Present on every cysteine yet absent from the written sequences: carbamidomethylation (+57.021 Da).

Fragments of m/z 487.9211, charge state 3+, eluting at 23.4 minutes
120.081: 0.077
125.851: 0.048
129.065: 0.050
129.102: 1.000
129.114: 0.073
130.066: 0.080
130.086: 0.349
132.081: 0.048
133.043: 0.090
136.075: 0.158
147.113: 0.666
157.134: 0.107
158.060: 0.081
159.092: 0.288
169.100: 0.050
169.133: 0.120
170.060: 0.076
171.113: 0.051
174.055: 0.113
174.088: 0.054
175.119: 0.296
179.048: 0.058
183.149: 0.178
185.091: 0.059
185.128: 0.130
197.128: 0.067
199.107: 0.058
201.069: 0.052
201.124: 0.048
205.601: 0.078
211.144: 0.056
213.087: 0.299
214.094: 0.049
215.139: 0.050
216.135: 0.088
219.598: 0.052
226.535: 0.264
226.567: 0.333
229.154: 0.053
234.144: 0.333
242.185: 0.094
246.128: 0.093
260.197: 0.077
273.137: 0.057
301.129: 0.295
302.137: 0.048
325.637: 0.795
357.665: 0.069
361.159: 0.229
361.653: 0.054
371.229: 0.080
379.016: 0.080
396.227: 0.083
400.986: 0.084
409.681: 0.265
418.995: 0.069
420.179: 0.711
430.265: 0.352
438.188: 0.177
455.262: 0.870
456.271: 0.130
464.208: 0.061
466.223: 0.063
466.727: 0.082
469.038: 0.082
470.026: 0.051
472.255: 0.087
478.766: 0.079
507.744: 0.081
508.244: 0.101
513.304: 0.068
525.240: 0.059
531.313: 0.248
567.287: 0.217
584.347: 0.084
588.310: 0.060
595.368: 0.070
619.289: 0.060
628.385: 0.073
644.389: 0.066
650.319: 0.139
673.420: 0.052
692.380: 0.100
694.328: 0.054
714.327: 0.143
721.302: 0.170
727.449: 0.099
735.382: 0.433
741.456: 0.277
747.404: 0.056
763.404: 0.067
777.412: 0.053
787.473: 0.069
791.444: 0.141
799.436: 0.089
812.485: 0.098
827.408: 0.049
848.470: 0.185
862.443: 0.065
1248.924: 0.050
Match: HYHPDAPITPVSK (99%)
Modified residues: none; Calculated monoisotopic mass: 1460.7412 Da; Precursor mass error: +0.2 ppm; Backbone bonds with an ion: 9 of 12; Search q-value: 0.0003; Organism: Fervidobacterium changbaicum; Measured neutral mass: 1460.741 Da; Termini: one end was not made by the enzyme
Fragment assignments:
147.113	y1
234.144	y2
430.265	y4
531.313	y5
644.389	y6
741.456	y7
371.229	y7^2+
812.485	y8
301.129	b2
438.188	b3
219.598	b3^2+
325.637	b5^2+
721.302	b6
361.159	b6^2+
409.681	b7^2+
466.223	b8^2+
129.102	y1-H2O
130.086	y1-NH3
216.135	y2-H2O
513.304	y5-H2O
455.262	y9-H2O^2+
420.179	b3-H2O
507.744	b9-H2O^2+
273.137	a2
169.133	int. PV-CO
171.113	int. TP-CO
183.149	int. PI-CO
185.091	int. PD-CO
197.128	int. PV
199.107	int. TP
211.144	int. PI
213.087	int. PD
215.139	int. IT
136.075	imm Y
508.244	b9-H2O^2+ M+1

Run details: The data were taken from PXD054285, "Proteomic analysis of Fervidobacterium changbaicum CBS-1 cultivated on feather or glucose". The sample derives from Fervidobacterium changbaicum. Protease: trypsin. Recorded on Orbitrap Exploris 480.